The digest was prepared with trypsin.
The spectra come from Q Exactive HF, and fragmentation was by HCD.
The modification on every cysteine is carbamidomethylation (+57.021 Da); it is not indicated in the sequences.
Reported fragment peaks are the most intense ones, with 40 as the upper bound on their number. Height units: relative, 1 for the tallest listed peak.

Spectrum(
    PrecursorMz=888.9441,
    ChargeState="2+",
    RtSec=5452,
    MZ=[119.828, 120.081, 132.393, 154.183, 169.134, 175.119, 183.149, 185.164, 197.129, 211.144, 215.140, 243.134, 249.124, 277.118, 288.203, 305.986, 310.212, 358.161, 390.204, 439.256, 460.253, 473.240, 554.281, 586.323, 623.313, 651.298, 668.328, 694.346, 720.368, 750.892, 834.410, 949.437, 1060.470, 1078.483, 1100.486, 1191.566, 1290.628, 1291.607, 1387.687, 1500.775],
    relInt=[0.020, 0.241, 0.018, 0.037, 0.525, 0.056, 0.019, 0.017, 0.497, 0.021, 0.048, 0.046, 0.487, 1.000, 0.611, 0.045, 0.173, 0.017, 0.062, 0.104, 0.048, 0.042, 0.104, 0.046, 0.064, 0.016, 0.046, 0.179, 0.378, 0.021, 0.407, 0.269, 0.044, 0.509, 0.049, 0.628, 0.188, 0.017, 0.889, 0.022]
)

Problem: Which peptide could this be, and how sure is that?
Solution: FEIPVIEDNPYGDLR (prob. 99%)

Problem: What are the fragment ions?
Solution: [(120.081, "imm. F"), (169.134, "int PV-CO"), (175.119, "y1"), (183.149, "int IP-CO"), (197.129, "int PV"), (211.144, "int IP"), (215.140, "int EI-CO"), (243.134, "int EI"), (249.124, "a2"), (277.118, "b2"), (288.203, "y2"), (310.212, "int IPV"), (358.161, "int IED"), (390.204, "b3"), (439.256, "int EIPV"), (460.253, "y4"), (554.281, "int PVIED"), (586.323, "b5"), (623.313, "y5"), (668.328, "int PVIEDN"), (694.346, "y12++"), (720.368, "y6"), (750.892, "y13++"), (834.410, "y7"), (949.437, "y8"), (1060.470, "y9-H2O"), (1078.483, "y9"), (1191.566, "y10"), (1290.628, "y11"), (1387.687, "y12"), (1500.775, "y13")]